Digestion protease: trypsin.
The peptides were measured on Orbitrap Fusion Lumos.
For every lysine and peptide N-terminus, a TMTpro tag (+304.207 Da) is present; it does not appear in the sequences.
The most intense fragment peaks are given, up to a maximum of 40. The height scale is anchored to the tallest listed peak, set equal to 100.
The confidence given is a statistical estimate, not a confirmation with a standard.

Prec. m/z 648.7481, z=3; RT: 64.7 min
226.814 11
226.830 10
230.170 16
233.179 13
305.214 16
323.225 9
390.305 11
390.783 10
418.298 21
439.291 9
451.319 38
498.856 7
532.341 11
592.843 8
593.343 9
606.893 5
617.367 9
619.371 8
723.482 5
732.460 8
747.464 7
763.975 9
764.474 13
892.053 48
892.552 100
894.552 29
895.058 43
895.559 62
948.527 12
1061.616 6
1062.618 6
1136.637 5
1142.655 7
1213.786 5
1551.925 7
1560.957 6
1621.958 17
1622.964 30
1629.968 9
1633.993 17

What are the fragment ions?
{"451.319": "y1", "418.298": "b1", "305.214": "whole tag", "764.474": "y8^2 13C", "948.527": "b6", "532.341": "b2", "390.305": "a1", "763.975": "y8^2", "619.371": "b3", "732.460": "b4", "498.856": "y3^2", "747.464": "b8^2", "1062.618": "b7 13C", "1061.616": "b7", "606.893": "y5^2"}

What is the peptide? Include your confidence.
INSLSEIKK - 0.99

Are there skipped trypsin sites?
It contains 1, located after K8.

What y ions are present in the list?
y1, y3, y5 and y8.